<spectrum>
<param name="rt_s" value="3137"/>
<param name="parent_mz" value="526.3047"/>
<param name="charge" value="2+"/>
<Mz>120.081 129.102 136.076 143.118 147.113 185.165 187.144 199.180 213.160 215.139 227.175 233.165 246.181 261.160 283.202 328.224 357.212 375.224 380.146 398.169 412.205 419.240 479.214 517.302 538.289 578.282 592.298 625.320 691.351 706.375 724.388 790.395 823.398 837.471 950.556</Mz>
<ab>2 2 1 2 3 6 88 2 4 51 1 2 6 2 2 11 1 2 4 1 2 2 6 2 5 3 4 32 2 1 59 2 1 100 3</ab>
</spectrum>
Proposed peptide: TLIVSYEVK
Conf.: firm, 99%
PTMs: none; Matched intensity: 94%; Bond coverage: 8 of 8; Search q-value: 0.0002; Stretches of unproven order: none
Peak annotations: 129.102 -> y1-H2O; 136.076 -> immonium Y; 147.113 -> y1; 185.165 -> internal-IV-CO; 187.144 -> a2; 199.180 -> internal-LI-CO; 213.160 -> internal-IV; 215.139 -> b2; 227.175 -> internal-LI; 246.181 -> y2; 328.224 -> b3; 357.212 -> y3-H2O; 375.224 -> y3; 380.146 -> internal-SYE; 419.240 -> y7++; 479.214 -> internal-VSYE; 517.302 -> precursor-H2O++; 538.289 -> y4; 625.320 -> y5; 706.375 -> y6-H2O; 724.388 -> y6; 837.471 -> y7; 950.556 -> y8

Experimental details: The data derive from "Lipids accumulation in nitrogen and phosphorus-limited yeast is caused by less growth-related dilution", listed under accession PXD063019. Species listed for the study: Yarrowia lipolytica and Rhodotorula toruloides. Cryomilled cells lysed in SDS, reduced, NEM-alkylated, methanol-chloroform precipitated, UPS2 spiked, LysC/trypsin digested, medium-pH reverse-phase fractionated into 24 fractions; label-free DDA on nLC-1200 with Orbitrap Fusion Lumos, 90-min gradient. The proteins were cleaved with trypsin. Fragmentation type: HCD.